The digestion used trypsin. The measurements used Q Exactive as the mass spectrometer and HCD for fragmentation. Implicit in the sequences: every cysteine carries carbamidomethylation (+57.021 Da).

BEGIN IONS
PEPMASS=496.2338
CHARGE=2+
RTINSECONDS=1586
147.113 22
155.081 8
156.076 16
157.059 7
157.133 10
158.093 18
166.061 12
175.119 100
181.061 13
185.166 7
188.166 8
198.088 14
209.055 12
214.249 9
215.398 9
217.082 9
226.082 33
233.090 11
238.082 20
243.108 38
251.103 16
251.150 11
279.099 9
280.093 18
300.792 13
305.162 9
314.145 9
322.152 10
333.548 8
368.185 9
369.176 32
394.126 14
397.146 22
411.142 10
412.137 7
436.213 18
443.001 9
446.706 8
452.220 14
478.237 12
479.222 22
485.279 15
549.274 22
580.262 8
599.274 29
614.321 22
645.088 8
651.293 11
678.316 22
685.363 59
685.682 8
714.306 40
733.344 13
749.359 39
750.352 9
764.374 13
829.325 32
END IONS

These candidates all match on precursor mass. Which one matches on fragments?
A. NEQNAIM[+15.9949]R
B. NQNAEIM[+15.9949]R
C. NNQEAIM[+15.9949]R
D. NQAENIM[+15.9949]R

D.

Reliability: 98%
Peak labels: 175.119: y1 +R; 322.152: y2 +M[+15.9949]; 549.274: y4 +NI; 678.316: y5 +E; 749.359: y6 +A; 243.108: b2 +NQ; 314.145: b3 +A; 158.093: y1-NH3; 485.279: y4-CH4SO; 614.321: y5-CH4SO; 685.363: y6-CH4SO; 226.082: b2-NH3